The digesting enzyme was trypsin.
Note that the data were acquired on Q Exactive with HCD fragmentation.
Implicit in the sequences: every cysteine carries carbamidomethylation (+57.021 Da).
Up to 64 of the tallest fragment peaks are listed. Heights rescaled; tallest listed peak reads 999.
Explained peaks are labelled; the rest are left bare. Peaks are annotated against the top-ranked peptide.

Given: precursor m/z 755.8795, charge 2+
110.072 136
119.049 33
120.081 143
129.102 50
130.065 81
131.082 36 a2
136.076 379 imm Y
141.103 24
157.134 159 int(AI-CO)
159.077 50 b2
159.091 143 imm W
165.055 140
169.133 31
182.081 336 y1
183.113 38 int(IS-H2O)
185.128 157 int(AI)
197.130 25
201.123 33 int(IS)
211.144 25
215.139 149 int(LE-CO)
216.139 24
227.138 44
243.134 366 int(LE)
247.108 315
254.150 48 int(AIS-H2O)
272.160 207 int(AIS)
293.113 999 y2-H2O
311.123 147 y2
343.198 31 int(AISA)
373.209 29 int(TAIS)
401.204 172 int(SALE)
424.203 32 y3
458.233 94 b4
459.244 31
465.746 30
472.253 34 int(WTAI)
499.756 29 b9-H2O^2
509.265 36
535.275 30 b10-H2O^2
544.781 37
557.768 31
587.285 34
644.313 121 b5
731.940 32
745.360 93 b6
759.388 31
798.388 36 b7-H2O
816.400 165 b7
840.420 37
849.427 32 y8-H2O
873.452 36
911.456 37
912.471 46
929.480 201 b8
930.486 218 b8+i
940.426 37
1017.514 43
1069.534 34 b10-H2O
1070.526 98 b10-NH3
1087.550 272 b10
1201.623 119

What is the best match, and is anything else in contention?
GTGK(gg)WTAISALEY
Certainty: 0.99

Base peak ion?
Assignment for m/z 293.113: y2-H2O, i.e. the last 2 residues (EY), charge 1+ after loss of water.